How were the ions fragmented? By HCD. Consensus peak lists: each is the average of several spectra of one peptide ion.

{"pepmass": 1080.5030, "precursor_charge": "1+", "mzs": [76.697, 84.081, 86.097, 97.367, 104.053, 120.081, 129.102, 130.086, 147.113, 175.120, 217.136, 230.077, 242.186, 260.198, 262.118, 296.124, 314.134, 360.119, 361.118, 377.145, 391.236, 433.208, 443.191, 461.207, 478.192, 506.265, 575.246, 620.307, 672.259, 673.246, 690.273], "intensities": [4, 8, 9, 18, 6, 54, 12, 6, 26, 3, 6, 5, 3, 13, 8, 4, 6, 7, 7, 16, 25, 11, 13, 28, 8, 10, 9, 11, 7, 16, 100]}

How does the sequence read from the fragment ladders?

The precursor m/z of 1080.5030 at charge 1+ translates to a neutral mass of 1079.496 Da.

Here is the y series, read from the C-terminus and starting from water plus a proton (19.018):
y1 147.113: +128.095 = K
y2 260.198: +113.085 = L/I
y3 391.236: +131.038 = M
y4 506.265: +115.029 = D
y5 620.307: +114.042 = N
Difference between MH+ and the last y ion: 460.20 = a gap, not read here

b-ion ladder, read starting at the N-terminus, from a single proton (1.007):
b 314.134: +313.127 = a gap, not read here
b 461.207: +147.073 = F
b 575.246: +114.039 = N
b 690.273: +115.027 = D
How far from the last b ion to MH+ minus water? 372.22 = a gap, not read here

From these steps alone: <313.127>FNDMLK. Mass does not tell L from I, so L stands for either.

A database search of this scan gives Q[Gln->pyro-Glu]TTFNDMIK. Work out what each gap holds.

Gap 313.127 -> Q[Gln->pyro-Glu]TT (313.127)
Its calculated mass is 1079.496 Da, and the precursor gives 1079.496.

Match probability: 0.99
Interpreted peaks:
| m/z | ion |
|---|---|
| 690.273 | b6 |
| 120.081 | imm F |
| 461.207 | b4 |
| 147.113 | y1 |
| 391.236 | y3 |
| 377.145 | internal-FND |
| 673.246 | b6-17 |
| 443.191 | b4-18 |
| 260.198 | y2 |
| 129.102 | y1-18 |
| 620.307 | y5 |
| 433.208 | a4 |
| 506.265 | y4 |
| 86.097 | imm L/I |
| 575.246 | b5 |
| 84.081 | imm K-17 |
| 478.192 | internal-TFND |
| 262.118 | internal-FN |
| 672.259 | b6-18 |
| 361.118 | internal-NDM |
| 314.134 | b3 |
| 104.053 | imm M |
| 230.077 | internal-ND |
| 242.186 | y2-18 |